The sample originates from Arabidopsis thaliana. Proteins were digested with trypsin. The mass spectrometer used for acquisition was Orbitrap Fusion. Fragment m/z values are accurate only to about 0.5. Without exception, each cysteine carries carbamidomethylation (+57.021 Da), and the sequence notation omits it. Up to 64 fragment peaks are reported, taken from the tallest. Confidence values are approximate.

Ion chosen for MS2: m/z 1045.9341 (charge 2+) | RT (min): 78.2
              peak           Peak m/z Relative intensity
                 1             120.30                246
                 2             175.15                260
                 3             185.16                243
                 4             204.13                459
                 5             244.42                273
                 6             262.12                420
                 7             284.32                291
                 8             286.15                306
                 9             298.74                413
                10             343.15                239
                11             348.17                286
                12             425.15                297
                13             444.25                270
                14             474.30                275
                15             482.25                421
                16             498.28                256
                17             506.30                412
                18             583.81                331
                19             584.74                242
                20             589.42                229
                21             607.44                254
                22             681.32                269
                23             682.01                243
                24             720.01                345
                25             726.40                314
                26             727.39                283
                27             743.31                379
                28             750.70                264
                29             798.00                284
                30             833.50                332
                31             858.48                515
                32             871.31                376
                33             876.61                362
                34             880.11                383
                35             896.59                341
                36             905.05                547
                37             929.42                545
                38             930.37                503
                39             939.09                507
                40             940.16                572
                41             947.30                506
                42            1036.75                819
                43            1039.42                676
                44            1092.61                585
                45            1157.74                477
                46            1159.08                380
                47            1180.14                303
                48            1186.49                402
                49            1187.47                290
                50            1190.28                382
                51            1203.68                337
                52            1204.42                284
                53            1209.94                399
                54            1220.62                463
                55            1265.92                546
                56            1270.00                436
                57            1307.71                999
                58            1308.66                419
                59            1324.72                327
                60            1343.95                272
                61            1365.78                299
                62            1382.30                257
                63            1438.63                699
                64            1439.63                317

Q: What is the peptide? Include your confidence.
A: FNDEFMSQYADNFGYSR
Posterior probability: 0.99

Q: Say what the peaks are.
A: 175.15 -> y1, 425.15 -> y3, 482.25 -> y4, 743.31 -> y6, 858.48 -> y7, 929.42 -> y8, 1092.61 -> y9, 1220.62 -> y10, 1307.71 -> y11, 1438.63 -> y12, 720.01 -> y12++, 506.30 -> b4, 871.31 -> b7, 262.12 -> y2 or b2, 1036.75 -> parent-H2O++, 1308.66 -> y11 isotope, 1439.63 -> y12 isotope

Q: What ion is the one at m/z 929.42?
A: m/z 929.42 is y8: the last 8 residues (ADNFGYSR), charge 1+.

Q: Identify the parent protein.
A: Glutamate--glyoxylate aminotransferase 2 (GGAT2, Q9S7E9), residues 464 to 480; number of other genes with the same peptide: 2.

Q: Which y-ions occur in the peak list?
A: y1, y3, y4, y6, y7, y8, y9, y10, y11 and y12.

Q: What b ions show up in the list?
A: b4 and b7.